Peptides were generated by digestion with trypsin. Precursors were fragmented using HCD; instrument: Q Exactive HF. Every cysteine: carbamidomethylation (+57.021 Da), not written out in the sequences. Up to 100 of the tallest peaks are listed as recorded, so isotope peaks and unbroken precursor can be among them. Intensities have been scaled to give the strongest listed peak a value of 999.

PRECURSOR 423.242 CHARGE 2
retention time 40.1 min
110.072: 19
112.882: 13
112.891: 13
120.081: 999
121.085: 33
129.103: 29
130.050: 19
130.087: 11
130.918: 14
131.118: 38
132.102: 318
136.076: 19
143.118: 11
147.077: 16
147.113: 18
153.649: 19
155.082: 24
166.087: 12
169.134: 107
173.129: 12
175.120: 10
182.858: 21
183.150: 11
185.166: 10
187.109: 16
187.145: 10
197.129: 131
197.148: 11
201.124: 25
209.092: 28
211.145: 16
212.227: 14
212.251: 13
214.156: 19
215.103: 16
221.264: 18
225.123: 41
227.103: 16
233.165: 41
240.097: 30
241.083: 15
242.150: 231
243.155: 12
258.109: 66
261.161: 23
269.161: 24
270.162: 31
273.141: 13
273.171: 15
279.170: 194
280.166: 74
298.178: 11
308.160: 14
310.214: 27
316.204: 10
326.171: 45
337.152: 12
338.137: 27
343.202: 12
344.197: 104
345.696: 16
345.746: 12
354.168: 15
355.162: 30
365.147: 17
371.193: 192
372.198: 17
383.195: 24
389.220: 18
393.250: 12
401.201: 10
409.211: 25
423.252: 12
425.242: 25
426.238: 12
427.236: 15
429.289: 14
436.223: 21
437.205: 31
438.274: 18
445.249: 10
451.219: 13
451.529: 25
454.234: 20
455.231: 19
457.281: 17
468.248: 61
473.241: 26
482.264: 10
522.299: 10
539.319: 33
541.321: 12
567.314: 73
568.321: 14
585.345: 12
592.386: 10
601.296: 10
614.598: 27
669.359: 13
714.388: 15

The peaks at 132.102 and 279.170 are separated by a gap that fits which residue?
Measured gap 147.068 versus residue mass 147.068: a match to phenylalanine (F).

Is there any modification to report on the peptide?
Negative.

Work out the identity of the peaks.
132.10: y1
279.17: y2
242.15: b2
371.19: b3
468.25: b4
567.31: b5
714.39: b6
261.16: y2-18
457.28: y4-18
225.12: b2-17
354.17: b3-17
451.22: b4-17
214.16: a2
343.20: a3
539.32: a5
169.13: internal PV-28
197.13: internal PV
209.09: internal EP-18
227.10: internal EP
240.10: internal QE-18
258.11: internal QE
308.16: internal EPV-18
326.17: internal EPV
337.15: internal QEP-18
344.20: internal PVF
355.16: internal QEP
454.23: internal QEPV
473.24: internal EPVF
120.08: immonium F
121.09: immonium F 13C
243.16: b2 13C
372.20: b3 13C
568.32: b5 13C

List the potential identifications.
  IQEPVFL	90%

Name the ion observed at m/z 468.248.
The peak at m/z 468.248 is the ion b4, which here means the first 4 residues (IQEP), charge 1+.

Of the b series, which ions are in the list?
b2, b3, b4, b5 and b6.

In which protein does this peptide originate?
Elongation factor 2 (EFT1, P32324), residues 724 to 730.

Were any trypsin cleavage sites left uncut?
There are none.